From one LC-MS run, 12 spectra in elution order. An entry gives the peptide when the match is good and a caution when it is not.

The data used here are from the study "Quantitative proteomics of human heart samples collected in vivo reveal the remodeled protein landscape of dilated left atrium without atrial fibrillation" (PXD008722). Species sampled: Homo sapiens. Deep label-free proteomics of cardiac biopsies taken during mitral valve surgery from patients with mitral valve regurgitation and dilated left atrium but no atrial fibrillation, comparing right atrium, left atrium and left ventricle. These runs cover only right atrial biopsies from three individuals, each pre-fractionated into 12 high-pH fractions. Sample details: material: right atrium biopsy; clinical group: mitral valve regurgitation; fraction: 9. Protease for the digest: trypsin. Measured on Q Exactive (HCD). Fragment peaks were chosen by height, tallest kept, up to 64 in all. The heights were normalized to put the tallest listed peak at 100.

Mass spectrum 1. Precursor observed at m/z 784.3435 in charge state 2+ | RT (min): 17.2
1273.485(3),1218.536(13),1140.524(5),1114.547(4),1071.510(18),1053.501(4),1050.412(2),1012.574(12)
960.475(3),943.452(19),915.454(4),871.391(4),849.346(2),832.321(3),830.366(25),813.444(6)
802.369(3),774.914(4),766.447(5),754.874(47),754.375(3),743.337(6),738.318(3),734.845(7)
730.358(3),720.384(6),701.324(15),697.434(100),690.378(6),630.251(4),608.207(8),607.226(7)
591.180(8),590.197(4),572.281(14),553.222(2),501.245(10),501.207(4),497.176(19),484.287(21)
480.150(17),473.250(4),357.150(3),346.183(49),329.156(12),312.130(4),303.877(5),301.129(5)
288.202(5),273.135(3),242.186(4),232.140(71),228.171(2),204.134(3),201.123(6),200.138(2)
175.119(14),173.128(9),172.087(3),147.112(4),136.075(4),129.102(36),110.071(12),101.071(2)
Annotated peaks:
* 175.119 = y1 +R
* 232.140 = y2 +G
* 346.183 = y3 +N
* 497.176 = y4 +C[Trioxidation]
* 738.318 = y6 +IQ
* 201.123 = b2 +TV
* 501.245 = b4 +YH
* 572.281 = b5 +A
* 701.324 = b6 +E
* 830.366 = b7 +E
* 943.452 = b8 +I
* 1071.510 = b9 +Q
* 329.156 = y3-NH3
* 480.150 = y4-NH3
* 608.207 = y5-NH3
* 849.346 = y7-H2O
* 1050.412 = y9-NH3
* 1053.501 = b9-H2O
* 173.128 = a2
* 473.250 = a4
* 802.369 = a7
* 915.454 = a8
* 273.135 = YH-CO internal
* 301.129 = YH internal
* 501.207 = YHAE internal
* 101.071 = immonium Q
* 110.071 = immonium H
* 136.075 = immonium Y
First choice: TVYHAEEIQC[Trioxidation]NGR (90%)
Theoretical neutral mass: 1566.6733 Da
Cleavages seen: 10 of 12
Measured neutral mass: 1566.672 Da

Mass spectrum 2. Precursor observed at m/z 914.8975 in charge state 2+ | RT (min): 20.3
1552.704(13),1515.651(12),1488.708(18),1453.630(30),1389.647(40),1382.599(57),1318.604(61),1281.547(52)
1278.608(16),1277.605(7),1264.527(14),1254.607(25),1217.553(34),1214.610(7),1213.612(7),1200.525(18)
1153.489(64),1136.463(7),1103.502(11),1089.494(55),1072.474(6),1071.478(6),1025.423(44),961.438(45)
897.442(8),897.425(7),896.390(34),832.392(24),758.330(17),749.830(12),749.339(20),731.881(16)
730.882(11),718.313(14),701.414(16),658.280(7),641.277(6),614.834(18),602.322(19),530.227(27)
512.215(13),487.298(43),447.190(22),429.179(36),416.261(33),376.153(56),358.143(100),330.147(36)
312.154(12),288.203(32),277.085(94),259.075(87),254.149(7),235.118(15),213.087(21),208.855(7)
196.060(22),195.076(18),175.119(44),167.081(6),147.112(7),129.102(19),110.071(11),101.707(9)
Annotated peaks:
* 175.119 = y1 +R
* 288.203 = y2 +L
* 416.261 = y3 +Q
* 487.298 = y4 +A
* 602.322 = y5 +D
* 896.390 = y7 +MM[Dioxidation]
* 1025.423 = y8 +E
* 1153.489 = y9 +Q
* 1281.547 = y10 +Q
* 641.277 = y10++
* 1382.599 = y11 +T
* 1453.630 = y12 +A
* 1552.704 = y13 +V
* 277.085 = b2 +EM[Oxidation]
* 376.153 = b3 +V
* 447.190 = b4 +A
* 1136.463 = y9-NH3
* 1264.527 = y10-NH3
* 718.313 = y12-H2O++
* 213.087 = b2-CH4SO
* 259.075 = b2-H2O
* 312.154 = b3-CH4SO
* 358.143 = b3-H2O
* 429.179 = b4-H2O
* 530.227 = b5-H2O
* 658.280 = b6-H2O
First choice: EM[Oxidation]VATQQEMM[Dioxidation]DAQLR (45%); or EM[Oxidation]VATQQEM[Dioxidation]MDAQLR (45%)
Localization is not certain.
Measured neutral mass: 1827.780 Da

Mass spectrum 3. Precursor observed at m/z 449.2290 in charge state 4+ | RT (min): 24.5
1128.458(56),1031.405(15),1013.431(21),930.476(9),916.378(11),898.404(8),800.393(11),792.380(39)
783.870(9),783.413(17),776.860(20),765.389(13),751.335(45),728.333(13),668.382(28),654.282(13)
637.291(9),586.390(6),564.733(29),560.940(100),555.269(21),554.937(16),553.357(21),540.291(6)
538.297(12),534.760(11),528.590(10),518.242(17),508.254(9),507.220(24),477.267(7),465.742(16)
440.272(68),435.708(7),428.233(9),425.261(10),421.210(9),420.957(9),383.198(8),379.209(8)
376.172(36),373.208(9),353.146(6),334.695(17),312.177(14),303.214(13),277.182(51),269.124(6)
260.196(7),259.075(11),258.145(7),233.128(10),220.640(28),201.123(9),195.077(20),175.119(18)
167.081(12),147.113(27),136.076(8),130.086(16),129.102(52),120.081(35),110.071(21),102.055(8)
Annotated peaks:
* 147.113 = y1 +K
* 303.214 = y2 +R
* 440.272 = y3 +H
* 220.640 = y3++
* 553.357 = y4 +I
* 277.182 = y4++
* 668.382 = y5 +D
* 334.695 = y5++
* 783.413 = y6 +D
* 930.476 = y7 +F
* 465.742 = y7++
* 792.380 = y13++
* 528.590 = y13+++
* 560.940 = y14+++ +P
* 420.957 = y14++++
* 129.102 = y1-H2O
* 130.086 = y1-NH3
* 555.269 = y9-NH3++
* 783.870 = y13-NH3++
* 102.055 = immonium E
* 110.071 = immonium H
* 120.081 = immonium F
* 421.210 = y14++++ 13C
First choice: IPDGERVD[Dehydrated]FDDIHRK (45%); or IPD[Dehydrated]GERVDFDDIHRK (40%)
Localization is not certain.
Measured neutral mass: 1792.887 Da

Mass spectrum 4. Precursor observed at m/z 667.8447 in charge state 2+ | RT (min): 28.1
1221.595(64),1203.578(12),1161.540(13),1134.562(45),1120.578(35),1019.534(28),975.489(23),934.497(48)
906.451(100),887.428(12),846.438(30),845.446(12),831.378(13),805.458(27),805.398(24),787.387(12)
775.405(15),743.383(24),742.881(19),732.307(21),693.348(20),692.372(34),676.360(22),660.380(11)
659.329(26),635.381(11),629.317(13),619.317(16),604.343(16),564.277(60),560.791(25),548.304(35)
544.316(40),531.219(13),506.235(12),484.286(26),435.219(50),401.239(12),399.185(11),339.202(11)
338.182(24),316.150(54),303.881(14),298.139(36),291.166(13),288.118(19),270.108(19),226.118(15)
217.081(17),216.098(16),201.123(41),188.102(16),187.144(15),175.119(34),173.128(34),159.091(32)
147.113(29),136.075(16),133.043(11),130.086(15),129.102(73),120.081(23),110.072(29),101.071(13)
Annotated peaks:
* 147.113 = y1 +K
* 291.166 = y3 +SG
* 435.219 = y5 +GS
* 548.304 = y6 +L
* 676.360 = y7 +Q
* 805.398 = y8 +E
* 906.451 = y9 +T
* 1019.534 = y10 +L
* 1134.562 = y11 +D
* 1221.595 = y12 +S
* 201.123 = b2 +IS
* 316.150 = b3 +D
* 659.329 = b6 +LTE
* 787.387 = b7 +Q
* 129.102 = y1-H2O
* 130.086 = y1-NH3
* 1203.578 = y12-H2O
* 298.139 = b3-H2O
* 173.128 = a2
* 101.071 = immonium Q
First choice: ISDLTEQLGSSGK (99%)
Theoretical neutral mass: 1333.6725 Da
Cleavages seen: 10 of 12
Measured neutral mass: 1333.675 Da

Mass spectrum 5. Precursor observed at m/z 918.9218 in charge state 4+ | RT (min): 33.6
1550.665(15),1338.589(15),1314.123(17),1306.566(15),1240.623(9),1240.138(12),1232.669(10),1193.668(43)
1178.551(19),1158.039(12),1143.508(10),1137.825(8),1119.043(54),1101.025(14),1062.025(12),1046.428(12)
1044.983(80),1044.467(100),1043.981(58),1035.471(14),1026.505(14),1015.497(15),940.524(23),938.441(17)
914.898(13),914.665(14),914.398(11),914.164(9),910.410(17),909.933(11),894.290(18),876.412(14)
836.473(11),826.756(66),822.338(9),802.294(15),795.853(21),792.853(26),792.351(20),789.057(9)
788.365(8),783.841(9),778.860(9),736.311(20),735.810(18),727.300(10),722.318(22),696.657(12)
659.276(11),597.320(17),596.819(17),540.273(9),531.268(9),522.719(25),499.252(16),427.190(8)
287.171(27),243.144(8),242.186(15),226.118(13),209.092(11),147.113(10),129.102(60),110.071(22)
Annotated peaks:
* 147.113 = y1 +K
* 940.524 = y8
* 1193.668 = y11 +PGV
* 1043.981 = y18++
* 243.144 = b2 +NK
* 522.719 = b9++
* 735.810 = b13++
* 792.351 = b14++ +L
* 129.102 = y1-H2O
* 242.186 = y2-H2O
* 1035.471 = y18-NH3++
* 226.118 = b2-NH3
* 727.300 = b13-NH3++
* 783.841 = b14-NH3++
* 427.190 = PNTN internal
* 540.273 = PNTNL internal
* 110.071 = immonium H
* 736.311 = b13++ 13C
* 792.853 = b14++ 13C
First choice: NKGC[Carbamidomethyl]GQHFDPNTNLPDSC[Carbamidomethyl]C[Carbamidomethyl]HHPGVPIFHDALK via the M+3 peak (60%)
Measured neutral mass: 3671.658 Da (M+3 peak)

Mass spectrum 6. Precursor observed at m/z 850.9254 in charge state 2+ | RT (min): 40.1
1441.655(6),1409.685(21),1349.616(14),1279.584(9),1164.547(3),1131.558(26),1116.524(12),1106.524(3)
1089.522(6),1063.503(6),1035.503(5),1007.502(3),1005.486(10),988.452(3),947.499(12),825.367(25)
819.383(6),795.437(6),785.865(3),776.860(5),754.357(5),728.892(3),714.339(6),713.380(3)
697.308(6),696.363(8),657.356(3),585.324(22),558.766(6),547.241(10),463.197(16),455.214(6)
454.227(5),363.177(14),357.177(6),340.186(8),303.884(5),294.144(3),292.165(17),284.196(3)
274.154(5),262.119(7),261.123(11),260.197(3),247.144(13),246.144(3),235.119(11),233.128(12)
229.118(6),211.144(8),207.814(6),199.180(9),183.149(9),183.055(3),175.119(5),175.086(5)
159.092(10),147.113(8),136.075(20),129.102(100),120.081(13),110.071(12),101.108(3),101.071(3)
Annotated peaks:
* 246.144 = y2 +NL
* 585.324 = y5 +PIE
* 713.380 = y6 +Q
* 947.499 = y8 +PH
* 1409.685 = y11 +PYW[Oxidation]
* 292.165 = b2 +KY
* 754.357 = b5 +PYW[Oxidation]
* 1116.524 = b8 +PHQ
* 558.766 = b8++
* 229.118 = y2-NH3
* 357.177 = y3-H2O
* 696.363 = y6-NH3
* 1131.558 = y9-H2O
* 274.154 = b2-H2O
* 776.860 = b12-NH3++
* 101.108 = a1
* 340.186 = PIE internal
* 363.177 = PHQ internal
* 454.227 = PIEN internal
* 463.197 = PYW[Oxidation] internal
* 697.308 = PYW[Oxidation]PH internal
* 825.367 = PYW[Oxidation]PHQ internal
* 101.071 = immonium Q
* 110.071 = immonium H
* 136.075 = immonium Y
* 159.092 = immonium W
First choice: KYPYW[Oxidation]PHQPIENL (35%)
Measured neutral mass: 1699.836 Da

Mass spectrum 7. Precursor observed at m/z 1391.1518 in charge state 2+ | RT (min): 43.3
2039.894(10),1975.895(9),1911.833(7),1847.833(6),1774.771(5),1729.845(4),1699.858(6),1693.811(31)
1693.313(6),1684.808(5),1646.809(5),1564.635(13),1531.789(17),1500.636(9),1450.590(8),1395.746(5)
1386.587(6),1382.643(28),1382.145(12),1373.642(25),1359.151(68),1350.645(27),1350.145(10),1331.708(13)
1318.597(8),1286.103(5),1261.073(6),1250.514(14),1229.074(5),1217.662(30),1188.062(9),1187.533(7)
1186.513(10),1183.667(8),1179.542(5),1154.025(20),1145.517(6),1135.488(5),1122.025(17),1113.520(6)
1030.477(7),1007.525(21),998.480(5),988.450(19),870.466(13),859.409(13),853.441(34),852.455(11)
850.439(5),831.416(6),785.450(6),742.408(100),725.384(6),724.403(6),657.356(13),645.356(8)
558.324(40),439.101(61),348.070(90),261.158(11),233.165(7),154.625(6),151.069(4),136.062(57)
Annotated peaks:
* 558.324 = y5
* 645.356 = y6 +S
* 742.408 = y7 +P
* 870.466 = y8 +Q
* 1007.525 = y9 +H
* 1217.662 = y11 +PL
* 1331.708 = y12 +N
* 1531.789 = y14 +AE
* 1646.809 = y15 +D
* 1030.477 = y18++ +HEM[Oxidation]
* 1154.025 = y20++ +GW[Trp->Kynurenin]
* 261.158 = b2 +FI
* 859.409 = b7
* 988.450 = b8 +E
* 1135.488 = b9 +M[Oxidation]
* 1250.514 = b10 +D
* 1450.590 = b12 +AE
* 1564.635 = b13 +N
* 1774.771 = b15 +PL
* 1911.833 = b16 +H
* 2039.894 = b17 +Q
* 1261.073 = b22++
* 724.403 = y7-H2O
* 725.384 = y7-NH3
* 852.455 = y8-H2O
* 853.441 = y8-NH3
* 657.356 = y12-H2O++
* 1729.845 = y16-CH4SO
* 998.480 = y18-CH4SO++
* 1122.025 = y20-CH4SO++
* 1145.517 = y20-NH3++
* 1186.513 = b10-CH4SO
* 1386.587 = b12-CH4SO
* 1500.636 = b13-CH4SO
* 1847.833 = b16-CH4SO
* 1975.895 = b17-CH4SO
* 233.165 = a2
* 831.416 = a7
* 1359.151 = precursor-CH4SO++
* 1382.145 = precursor-H2O++
* 1382.643 = precursor-NH3++
First choice: FIVDGW[Trp->Kynurenin]HEM[Oxidation]DAENPLHQPSPSLNK (85%)
Theoretical neutral mass: 2780.2864 Da
Cleavages seen: 15 of 23
Measured neutral mass: 2780.289 Da

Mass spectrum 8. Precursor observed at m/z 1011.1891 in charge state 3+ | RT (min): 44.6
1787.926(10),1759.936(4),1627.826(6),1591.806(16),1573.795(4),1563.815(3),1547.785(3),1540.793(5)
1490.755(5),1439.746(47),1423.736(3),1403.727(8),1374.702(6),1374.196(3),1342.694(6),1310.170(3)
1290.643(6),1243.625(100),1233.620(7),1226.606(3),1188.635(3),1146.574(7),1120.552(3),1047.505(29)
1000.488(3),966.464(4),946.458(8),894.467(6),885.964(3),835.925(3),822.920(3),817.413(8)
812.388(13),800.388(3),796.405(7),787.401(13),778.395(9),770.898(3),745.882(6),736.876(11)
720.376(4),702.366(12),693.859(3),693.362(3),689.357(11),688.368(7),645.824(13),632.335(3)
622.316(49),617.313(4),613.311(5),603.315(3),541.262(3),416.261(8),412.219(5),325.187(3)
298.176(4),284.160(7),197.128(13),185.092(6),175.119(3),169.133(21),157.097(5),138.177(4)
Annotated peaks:
* 175.119 = y1 +R
* 416.261 = y3 +QI
* 632.335 = y5 +TD
* 689.357 = y6 +G
* 817.413 = y7 +Q
* 946.458 = y8 +E
* 1047.505 = y9 +T
* 1146.574 = y10 +V
* 1243.625 = y11 +P
* 622.316 = y11++
* 1342.694 = y12 +V
* 1439.746 = y13 +P
* 720.376 = y13++
* 1540.793 = y14 +T
* 770.898 = y14++
* 1627.826 = y15 +S
* 1310.170 = y25++
* 1374.196 = y26++ +Q
* 1423.736 = y27++ +V
* 185.092 = b2 +SP
* 284.160 = b3 +V
* 412.219 = b4 +Q
* 541.262 = b5 +E
* 812.388 = b7 +DR
* 966.464 = b9 +PG
* 1233.620 = b12 +PGL
* 617.313 = b12++
* 1290.643 = b13 +G
* 645.824 = b13++
* 1403.727 = b14 +L
* 702.366 = b14++
* 1490.755 = b15 +S
* 745.882 = b15++
* 1591.806 = b16 +T
* 796.405 = b16++
* 1787.926 = b18 +PV
* 894.467 = b18++
* 800.388 = y7-NH3
* 1226.606 = y11-NH3
* 613.311 = y11-H2O++
* 693.362 = b14-H2O++
* 693.859 = b14-NH3++
* 736.876 = b15-H2O++
* 1573.795 = b16-H2O
* 787.401 = b16-H2O++
* 835.925 = b17-H2O++
* 157.097 = a2
* 1563.815 = a16
* 1759.936 = a18
* 169.133 = PV-CO internal
* 197.128 = PV internal
* 298.176 = TPV internal
* 325.187 = PVQ internal
* 1374.702 = y26++ 13C
First choice: SPVQEDRPGPGLGLSTPVPVTEQGTDQIR via the M+1 peak (99%)
Theoretical neutral mass: 3029.5418 Da
Cleavages seen: 21 of 28
Measured neutral mass: 3030.545 Da (M+1 peak)

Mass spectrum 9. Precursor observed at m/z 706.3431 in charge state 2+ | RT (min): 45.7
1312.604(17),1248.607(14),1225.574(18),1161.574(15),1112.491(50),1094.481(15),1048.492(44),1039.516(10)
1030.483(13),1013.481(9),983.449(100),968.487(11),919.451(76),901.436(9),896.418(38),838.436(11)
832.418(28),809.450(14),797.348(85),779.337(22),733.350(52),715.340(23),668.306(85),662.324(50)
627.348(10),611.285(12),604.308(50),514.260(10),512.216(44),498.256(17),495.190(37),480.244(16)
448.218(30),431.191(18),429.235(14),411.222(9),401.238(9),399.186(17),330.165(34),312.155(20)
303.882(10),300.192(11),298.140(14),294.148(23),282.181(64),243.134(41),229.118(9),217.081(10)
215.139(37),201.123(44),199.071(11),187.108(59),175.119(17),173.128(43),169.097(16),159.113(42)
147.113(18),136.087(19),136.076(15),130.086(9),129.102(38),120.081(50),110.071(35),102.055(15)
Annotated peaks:
* 147.113 = y1 +K
* 294.148 = y2 +M[Oxidation]
* 512.216 = y3 +W[Dioxidation]
* 611.285 = y4 +V
* 668.306 = y5 +G
* 797.348 = y6 +E
* 896.418 = y7 +V
* 983.449 = y8 +S
* 1112.491 = y9 +E
* 1225.574 = y10 +L
* 1312.604 = y11 +S
* 187.108 = b2 +VS
* 300.192 = b3 +L
* 429.235 = b4 +E
* 129.102 = y1-H2O
* 130.086 = y1-NH3
* 448.218 = y3-CH4SO
* 495.190 = y3-NH3
* 604.308 = y5-CH4SO
* 733.350 = y6-CH4SO
* 779.337 = y6-H2O
* 832.418 = y7-CH4SO
* 919.451 = y8-CH4SO
* 1048.492 = y9-CH4SO
* 1094.481 = y9-H2O
* 1161.574 = y10-CH4SO
* 1248.607 = y11-CH4SO
* 169.097 = b2-H2O
* 282.181 = b3-H2O
* 411.222 = b4-H2O
* 498.256 = b5-H2O
* 159.113 = a2
* 401.238 = a4
* 173.128 = SL-CO internal
* 199.071 = ES-H2O internal
* 201.123 = SL internal
* 215.139 = LE-CO internal
* 217.081 = ES internal
* 229.118 = VE internal
* 243.134 = LE internal
* 312.155 = SLE-H2O internal
* 330.165 = SLE internal
* 102.055 = immonium E
First choice: VSLESVEGVW[Dioxidation]M[Oxidation]K (90%)
Theoretical neutral mass: 1410.6701 Da
Cleavages seen: 11 of 11
Measured neutral mass: 1410.672 Da

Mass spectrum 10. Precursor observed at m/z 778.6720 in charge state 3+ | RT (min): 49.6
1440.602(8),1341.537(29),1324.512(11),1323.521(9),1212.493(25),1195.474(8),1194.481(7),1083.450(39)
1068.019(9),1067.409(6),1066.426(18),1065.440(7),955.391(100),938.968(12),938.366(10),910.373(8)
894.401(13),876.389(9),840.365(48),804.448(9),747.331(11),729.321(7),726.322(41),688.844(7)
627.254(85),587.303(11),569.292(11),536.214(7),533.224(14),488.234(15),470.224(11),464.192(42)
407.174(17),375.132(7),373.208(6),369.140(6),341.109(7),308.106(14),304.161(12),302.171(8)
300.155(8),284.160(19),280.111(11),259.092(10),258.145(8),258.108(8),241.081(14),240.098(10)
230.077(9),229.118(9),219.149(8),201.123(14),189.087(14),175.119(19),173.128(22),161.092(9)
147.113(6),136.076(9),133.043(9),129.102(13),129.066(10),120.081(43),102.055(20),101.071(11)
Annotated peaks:
* 175.119 = y1 +R
* 304.161 = y2 +E
* 464.192 = y3 +C[Carbamidomethyl]
* 627.254 = y4 +Y
* 726.322 = y5 +V
* 840.365 = y6 +N
* 955.391 = y7 +N[Deamidated]
* 1083.450 = y8 +Q
* 1212.493 = y9 +E
* 1341.537 = y10 +E
* 1440.602 = y11 +V
* 189.087 = b2 +TS
* 302.171 = b3 +L
* 373.208 = b4 +A
* 488.234 = b5 +D
* 587.303 = b6 +V
* 747.331 = b7 +C[Carbamidomethyl]
* 894.401 = b8 +F
* 938.366 = y7-NH3
* 1065.440 = y8-H2O
* 1066.426 = y8-NH3
* 533.224 = y8-H2O++
* 1194.481 = y9-H2O
* 1195.474 = y9-NH3
* 1323.521 = y10-H2O
* 1324.512 = y10-NH3
* 284.160 = b3-H2O
* 470.224 = b5-H2O
* 569.292 = b6-H2O
* 729.321 = b7-H2O
* 876.389 = b8-H2O
* 161.092 = a2
* 173.128 = SL-CO internal
* 201.123 = SL internal
* 229.118 = VE internal
* 230.077 = N[Deamidated]N internal
* 240.098 = EQ-H2O internal
* 241.081 = EE-H2O internal
* 258.108 = EQ internal
* 259.092 = EE internal
* 280.111 = C[Carbamidomethyl]F-CO internal
* 300.155 = LAD internal
* 308.106 = C[Carbamidomethyl]F internal
* 375.132 = DVC[Carbamidomethyl] internal
* 407.174 = VC[Carbamidomethyl]F internal
* 536.214 = C[Carbamidomethyl]FVE internal
* 101.071 = immonium Q
* 102.055 = immonium E
* 120.081 = immonium F
* 133.043 = immonium C(cam)
* 136.076 = immonium Y
First choice: TSLADVC[Carbamidomethyl]FVEEQN[Deamidated]NVYC[Carbamidomethyl]ER (95%)
Theoretical neutral mass: 2332.9940 Da
Cleavages seen: 17 of 18
Measured neutral mass: 2332.994 Da

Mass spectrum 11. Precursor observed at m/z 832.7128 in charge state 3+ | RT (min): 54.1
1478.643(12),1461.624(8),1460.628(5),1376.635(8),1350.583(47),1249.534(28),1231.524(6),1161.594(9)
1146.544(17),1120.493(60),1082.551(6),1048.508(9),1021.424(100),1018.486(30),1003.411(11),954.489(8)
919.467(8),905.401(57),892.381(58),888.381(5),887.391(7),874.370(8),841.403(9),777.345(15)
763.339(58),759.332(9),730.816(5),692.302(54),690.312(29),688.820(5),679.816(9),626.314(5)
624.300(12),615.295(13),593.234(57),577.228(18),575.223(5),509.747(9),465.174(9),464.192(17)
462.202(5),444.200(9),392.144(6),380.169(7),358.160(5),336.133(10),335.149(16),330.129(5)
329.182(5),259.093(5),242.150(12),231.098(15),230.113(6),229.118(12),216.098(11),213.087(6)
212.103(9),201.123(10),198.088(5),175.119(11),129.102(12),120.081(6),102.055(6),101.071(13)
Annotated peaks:
* 175.119 = y1 +R
* 335.149 = y2 +C[Carbamidomethyl]
* 464.192 = y3 +E
* 593.234 = y4 +Q[Deamidated]
* 692.302 = y5 +V
* 763.339 = y6 +A
* 892.381 = y7 +E
* 1021.424 = y8 +E
* 1120.493 = y9 +V
* 1249.534 = y10 +E
* 1350.583 = y11 +T
* 1478.643 = y12 +Q
* 462.202 = b4
* 577.228 = b5 +D
* 690.312 = b6 +L
* 777.345 = b7 +S
* 905.401 = b8 +Q
* 1018.486 = b9 +L
* 509.747 = b9++
* 1146.544 = b10 +Q
* 624.300 = b11++ +T
* 1376.635 = b12 +E
* 688.820 = b12++
* 575.223 = y4-H2O
* 874.370 = y7-H2O
* 1003.411 = y8-H2O
* 1231.524 = y10-H2O
* 1460.628 = y12-H2O
* 1461.624 = y12-NH3
* 730.816 = y12-H2O++
* 626.314 = b6-CH4SO
* 759.332 = b7-H2O
* 380.169 = b7-H2O++
* 841.403 = b8-CH4SO
* 887.391 = b8-H2O
* 888.381 = b8-NH3
* 954.489 = b9-CH4SO
* 1082.551 = b10-CH4SO
* 615.295 = b11-H2O++
* 679.816 = b12-H2O++
* 198.088 = SQ-H2O internal
* 201.123 = LS internal
* 212.103 = QT-H2O internal
* 213.087 = TE-H2O internal
* 216.098 = SQ internal
* 229.118 = DL internal
* 230.113 = QT internal
* 231.098 = TE internal
* 242.150 = QL internal
* 259.093 = EE internal
* 329.182 = LSQ internal
* 330.129 = EEA internal
* 358.160 = EVE internal
* 101.071 = immonium Q
* 102.055 = immonium E
First choice: KM[Oxidation]DADLSQLQTEVEEAVQ[Deamidated]EC[Carbamidomethyl]R (99%)
Theoretical neutral mass: 2495.1156 Da
Cleavages seen: 17 of 20
Measured neutral mass: 2495.117 Da

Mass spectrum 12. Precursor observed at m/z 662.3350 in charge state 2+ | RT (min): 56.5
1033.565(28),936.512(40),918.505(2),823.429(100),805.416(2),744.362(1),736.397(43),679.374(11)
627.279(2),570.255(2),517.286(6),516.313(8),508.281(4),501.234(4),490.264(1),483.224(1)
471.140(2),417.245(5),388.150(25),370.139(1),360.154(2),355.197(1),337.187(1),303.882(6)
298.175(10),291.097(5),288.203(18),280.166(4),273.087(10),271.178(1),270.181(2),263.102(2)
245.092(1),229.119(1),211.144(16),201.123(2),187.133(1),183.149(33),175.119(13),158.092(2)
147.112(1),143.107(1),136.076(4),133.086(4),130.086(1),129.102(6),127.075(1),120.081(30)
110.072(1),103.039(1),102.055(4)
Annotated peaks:
* 175.119 = y1 +R
* 288.203 = y2 +L
* 417.245 = y3 +E
* 516.313 = y4 +V
* 679.374 = y5 +Y
* 736.397 = y6 +G
* 823.429 = y7 +S
* 936.512 = y8 +L
* 1033.565 = y9 +P
* 517.286 = y9++
* 291.097 = b2 +[Formyl]-DF
* 388.150 = b3 +P
* 501.234 = b4 +L
* 158.092 = y1-NH3
* 271.178 = y2-NH3
* 805.416 = y7-H2O
* 918.505 = y8-H2O
* 508.281 = y9-H2O++
* 273.087 = b2-H2O
* 370.139 = b3-H2O
* 483.224 = b4-H2O
* 570.255 = b5-H2O
* 627.279 = b6-H2O
* 263.102 = a2
* 360.154 = a3
* 183.149 = PL-CO internal
* 201.123 = LS internal
* 211.144 = PL internal
* 229.119 = VE internal
* 280.166 = PLS-H2O internal
* 298.175 = PLS internal
* 355.197 = PLSG internal
* 102.055 = immonium E
* 120.081 = immonium F
* 136.076 = immonium Y
First choice: [Formyl]-DFPLSGYVELR (80%)
Measured neutral mass: 1322.655 Da